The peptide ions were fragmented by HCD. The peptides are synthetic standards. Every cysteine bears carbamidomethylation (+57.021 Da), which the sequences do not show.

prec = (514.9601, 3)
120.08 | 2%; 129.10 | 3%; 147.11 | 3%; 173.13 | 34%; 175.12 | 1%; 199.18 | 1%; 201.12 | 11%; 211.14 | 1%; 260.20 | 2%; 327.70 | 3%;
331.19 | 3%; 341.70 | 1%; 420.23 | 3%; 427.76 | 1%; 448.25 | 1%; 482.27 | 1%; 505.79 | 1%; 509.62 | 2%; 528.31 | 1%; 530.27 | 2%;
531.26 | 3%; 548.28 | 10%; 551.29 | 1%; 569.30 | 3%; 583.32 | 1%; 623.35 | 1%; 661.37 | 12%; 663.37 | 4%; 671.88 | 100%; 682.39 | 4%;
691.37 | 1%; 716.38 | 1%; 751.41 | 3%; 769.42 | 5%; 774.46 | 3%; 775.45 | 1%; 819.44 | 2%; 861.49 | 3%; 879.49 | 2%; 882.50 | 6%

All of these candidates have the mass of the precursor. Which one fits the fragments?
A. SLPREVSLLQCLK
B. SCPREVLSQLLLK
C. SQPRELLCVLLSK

A; SLPREVSLLQCLK. b and y ions matched: 16 for A, 2 for B and 1 for C.

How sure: 99%
Fragment assignments: 129.10 is y1-H2O, 147.11 is y1, 173.13 is a2, 201.12 is b2, 211.14 is int. LP, 260.20 is y2, 331.19 is y5 2+, 341.70 is b6 2+, 420.23 is y3, 448.25 is y11 3+, 482.27 is int. PREV, 530.27 is y4-H2O, 531.26 is y4-NH3, 548.28 is y4, 569.30 is int. PREVS, 583.32 is b5, 623.35 is y10 2+, 661.37 is y5, 663.37 is y11-NH3 2+, 671.88 is y11 2+, 682.39 is b6, 751.41 is b7-H2O, 769.42 is b7, 774.46 is y6, 861.49 is y7, 882.50 is b8